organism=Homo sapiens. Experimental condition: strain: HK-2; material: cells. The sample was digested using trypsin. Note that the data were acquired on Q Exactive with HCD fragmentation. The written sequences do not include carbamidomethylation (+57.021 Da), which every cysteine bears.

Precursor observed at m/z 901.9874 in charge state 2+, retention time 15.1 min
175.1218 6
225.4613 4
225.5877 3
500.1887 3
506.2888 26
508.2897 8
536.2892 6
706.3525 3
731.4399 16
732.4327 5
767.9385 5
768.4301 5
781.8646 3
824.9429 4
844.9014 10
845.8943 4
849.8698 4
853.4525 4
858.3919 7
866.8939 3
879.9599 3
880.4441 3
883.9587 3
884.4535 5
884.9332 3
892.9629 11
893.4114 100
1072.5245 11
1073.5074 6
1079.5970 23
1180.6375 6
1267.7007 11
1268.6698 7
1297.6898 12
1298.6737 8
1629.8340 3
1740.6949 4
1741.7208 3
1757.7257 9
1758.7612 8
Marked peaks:
m/z 175.1218: y1 +R
m/z 506.2888: y4 +PPH
m/z 731.4399: y6 +PK
m/z 1079.5970: y10
m/z 1180.6375: y11 +T
m/z 1267.7007: y12 +S
m/z 767.9385: y15^2+ +PGL
m/z 824.9429: y17^2+ +GG
m/z 853.4525: y18^2+ +G
m/z 536.2892: b7
m/z 1072.5245: b13
m/z 1297.6898: b15 +PK
m/z 706.3525: b9-18
m/z 508.2897: a7
m/z 892.9629: parent-18^2+
Proposed sequence: PGGGPGLSTPGGHPKPPHR
Posterior probability: 90%
Other possibilities: none close
Modifications: none | Molecular formula: C79H123N27O22 | Precursor mass error: +14.8 ppm | Explained intensity: 41% | Protein: Splicing factor, proline- and glutamine-rich (SFPQ, P23246) | Location: 218-236